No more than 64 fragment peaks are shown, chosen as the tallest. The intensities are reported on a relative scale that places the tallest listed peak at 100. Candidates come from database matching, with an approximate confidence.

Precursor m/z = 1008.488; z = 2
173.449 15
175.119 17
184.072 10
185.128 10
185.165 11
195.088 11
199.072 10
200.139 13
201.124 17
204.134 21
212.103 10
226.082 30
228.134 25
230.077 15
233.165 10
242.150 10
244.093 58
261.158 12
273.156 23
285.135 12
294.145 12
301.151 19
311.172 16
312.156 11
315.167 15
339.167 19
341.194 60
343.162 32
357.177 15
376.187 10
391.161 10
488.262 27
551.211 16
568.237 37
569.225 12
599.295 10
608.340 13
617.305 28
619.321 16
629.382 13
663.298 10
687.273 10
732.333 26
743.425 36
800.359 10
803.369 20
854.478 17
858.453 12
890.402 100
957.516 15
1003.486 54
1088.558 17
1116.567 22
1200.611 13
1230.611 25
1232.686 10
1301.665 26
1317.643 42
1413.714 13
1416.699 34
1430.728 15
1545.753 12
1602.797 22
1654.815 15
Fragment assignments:
195.088 → int HG
200.139 → int NL-CO
201.124 → int LS
204.134 → y2
226.082 → b2-H2O
228.134 → int NL
230.077 → int ND
244.093 → b2
285.135 → int FH
315.167 → int LSN
339.167 → b3-H2O
341.194 → y3
343.162 → int LND
357.177 → b3
488.262 → y4
568.237 → b5-H2O
569.225 → b5-NH3
599.295 → y5-H2O
617.305 → y5
732.333 → y6
803.369 → y7
890.402 → y8
1003.486 → y9
1116.567 → y10
1230.611 → y11
1317.643 → y12
1413.714 → y13-NH3
1430.728 → y13
1545.753 → y14
Likeliest peptide: ENLNDLSNLISADEFHGK
Probability: 99%
Other possibilities: n/a
Mods: none
Chemical formula: C86H134N24O32
Explained intensity: 60%
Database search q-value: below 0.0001
Protein: PF03932 family protein CutC (cutC, D5RD77)
Order taken from the database: E1-N2, G17-K18

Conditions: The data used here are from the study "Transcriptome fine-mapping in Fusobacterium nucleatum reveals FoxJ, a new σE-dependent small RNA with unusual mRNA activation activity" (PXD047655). The analysed material came from Fusobacterium nucleatum subsp. nucleatum ATCC 23726. Sample conditions: strain: ATCC 23726; material: cells; genome: NZ_CP028109.1. The protease used was trypsin. For these measurements the instrument was Orbitrap Fusion and fragmentation was done by HCD.